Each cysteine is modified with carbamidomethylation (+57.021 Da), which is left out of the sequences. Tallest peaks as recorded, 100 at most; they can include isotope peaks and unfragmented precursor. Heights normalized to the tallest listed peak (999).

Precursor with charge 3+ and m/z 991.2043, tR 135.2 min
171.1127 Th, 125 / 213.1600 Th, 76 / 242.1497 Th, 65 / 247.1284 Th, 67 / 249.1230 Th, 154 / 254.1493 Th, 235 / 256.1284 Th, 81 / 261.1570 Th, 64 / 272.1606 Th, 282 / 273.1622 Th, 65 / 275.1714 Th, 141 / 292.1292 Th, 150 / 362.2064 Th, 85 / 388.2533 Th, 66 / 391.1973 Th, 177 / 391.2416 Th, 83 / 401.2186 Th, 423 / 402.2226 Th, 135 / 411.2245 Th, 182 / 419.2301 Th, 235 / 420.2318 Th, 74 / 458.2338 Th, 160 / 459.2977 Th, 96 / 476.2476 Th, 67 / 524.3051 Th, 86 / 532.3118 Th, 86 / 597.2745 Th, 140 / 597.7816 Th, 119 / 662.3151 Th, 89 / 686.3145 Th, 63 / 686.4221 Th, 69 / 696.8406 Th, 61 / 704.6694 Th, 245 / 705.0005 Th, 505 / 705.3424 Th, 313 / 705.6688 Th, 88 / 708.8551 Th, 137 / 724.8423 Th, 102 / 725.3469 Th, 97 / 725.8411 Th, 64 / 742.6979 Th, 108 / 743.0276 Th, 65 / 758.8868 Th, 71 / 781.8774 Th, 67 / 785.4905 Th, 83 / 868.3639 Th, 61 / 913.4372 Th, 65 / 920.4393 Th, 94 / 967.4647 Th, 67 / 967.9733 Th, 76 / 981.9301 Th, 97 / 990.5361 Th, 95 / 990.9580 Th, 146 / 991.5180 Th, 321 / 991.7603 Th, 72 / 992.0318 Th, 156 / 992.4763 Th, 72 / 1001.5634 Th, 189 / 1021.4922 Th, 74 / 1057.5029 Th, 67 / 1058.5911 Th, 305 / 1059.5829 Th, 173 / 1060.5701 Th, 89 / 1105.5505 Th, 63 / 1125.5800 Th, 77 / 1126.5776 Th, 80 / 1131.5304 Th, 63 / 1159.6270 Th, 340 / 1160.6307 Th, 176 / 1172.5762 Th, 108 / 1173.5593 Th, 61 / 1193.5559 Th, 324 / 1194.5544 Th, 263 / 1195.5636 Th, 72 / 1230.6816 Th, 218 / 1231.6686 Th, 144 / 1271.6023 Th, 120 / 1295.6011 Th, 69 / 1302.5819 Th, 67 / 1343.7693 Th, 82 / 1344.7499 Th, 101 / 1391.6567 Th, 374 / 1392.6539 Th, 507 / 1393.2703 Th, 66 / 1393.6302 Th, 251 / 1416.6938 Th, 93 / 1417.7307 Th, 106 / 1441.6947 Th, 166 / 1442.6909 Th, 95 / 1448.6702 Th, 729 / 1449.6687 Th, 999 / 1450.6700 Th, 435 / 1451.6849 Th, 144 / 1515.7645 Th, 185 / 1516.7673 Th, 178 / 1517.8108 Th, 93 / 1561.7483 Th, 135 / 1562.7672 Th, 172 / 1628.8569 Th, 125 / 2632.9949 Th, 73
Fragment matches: 275.17 y3; 388.25 y4; 459.30 y5; 686.42 y7; 785.49 y8; 1001.56 y10; 1058.59 y11; 1159.63 y12; 1230.68 y13; 1343.77 y14; 292.13 b3; 391.20 b4; 920.44 b9; 1105.55 b11; 1416.69 b14; 708.86 b14++; 1515.76 b15; 1628.86 b16; 242.15 int. ALG; 411.22 int. PDVV; 524.31 int. PDVVI; 1160.63 y12 iso1; 1516.77 b15 iso1
Call: GAYVIADTEGKPDVVIIATGSEVQVALGAK
Confidence: very strong
PTMs: none; Molecular formula: C132H219N33O44; Monoisotopic mass: 2970.5914 Da; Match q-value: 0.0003; Protein: Transketolase (tkt, O67642); Location: 563-592; Precursor neutral mass: 2970.591 Da; Order not fixed by the main ion series: G1-Y3, I5-E9, G10-K11, P12-V14, S21-E22, Q24-V25, G28-K30

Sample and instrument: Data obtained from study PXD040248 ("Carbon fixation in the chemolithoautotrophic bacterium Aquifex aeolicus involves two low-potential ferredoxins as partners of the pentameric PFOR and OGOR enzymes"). The sample is from Aquifex aeolicus. Conditions of this sample: strain: VF5; material: cells; medium: SME mineral medium with H2/CO2 and thiosulfate; time: late exponential phase; extract: soluble fraction. The protease here was trypsin. Run on Q Exactive, fragmented with HCD.